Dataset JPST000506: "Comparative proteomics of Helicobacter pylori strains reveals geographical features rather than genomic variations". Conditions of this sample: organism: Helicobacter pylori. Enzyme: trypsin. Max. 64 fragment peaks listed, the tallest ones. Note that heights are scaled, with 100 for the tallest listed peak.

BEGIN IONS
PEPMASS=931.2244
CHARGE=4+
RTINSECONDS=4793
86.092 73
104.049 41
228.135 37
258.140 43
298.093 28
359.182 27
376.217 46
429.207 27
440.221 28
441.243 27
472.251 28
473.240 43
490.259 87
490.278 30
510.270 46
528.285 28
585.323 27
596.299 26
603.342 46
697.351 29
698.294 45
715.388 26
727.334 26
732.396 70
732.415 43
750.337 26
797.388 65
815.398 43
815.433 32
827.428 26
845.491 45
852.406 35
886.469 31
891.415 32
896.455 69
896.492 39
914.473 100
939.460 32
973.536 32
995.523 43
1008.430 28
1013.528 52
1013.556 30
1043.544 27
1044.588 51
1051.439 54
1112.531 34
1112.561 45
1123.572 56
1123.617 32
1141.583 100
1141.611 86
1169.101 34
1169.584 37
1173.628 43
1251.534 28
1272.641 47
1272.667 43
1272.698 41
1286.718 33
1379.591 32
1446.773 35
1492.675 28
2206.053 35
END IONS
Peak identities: b13 1141.583, b10 914.473, y4 490.259, y6 732.396, b10-18 896.455, b9-18 797.388, b13-18 1123.572, b11 1013.528, y9 1044.588, b14 1272.641, y5 603.342, b6-18 510.270, y3 376.217, y7 845.491, y10 1173.628, b9 815.398, y4-17 473.240, y2-17 258.140, b11-18 995.523, b3 228.135, y19-18 2206.053, y19^2 1112.531, y11 1286.718, y8 973.536, a10 886.469, y4-18 472.251, b6 528.285, b5 429.207, b8-17 727.334
Shortlist:
1. LGGNSVSEAVVAGMIIGDYFASHC(cam)LEAQIEINTQK, probability 99%
PTMs: carbamidomethylation on C24
Elemental formula: C161H257N43O54S2
Calculated monoisotopic mass: 3720.8127 Da
Matched intensity: 53%
From protein: Fumarate reductase flavoprotein subunit (frdA, O06913)
Location: 432-466
Protein's organism: Helicobacter pylori
Stretches of unproven order: L1-G3, N4-S5, S7-A9, A12-G13, G17-C24, T33-K35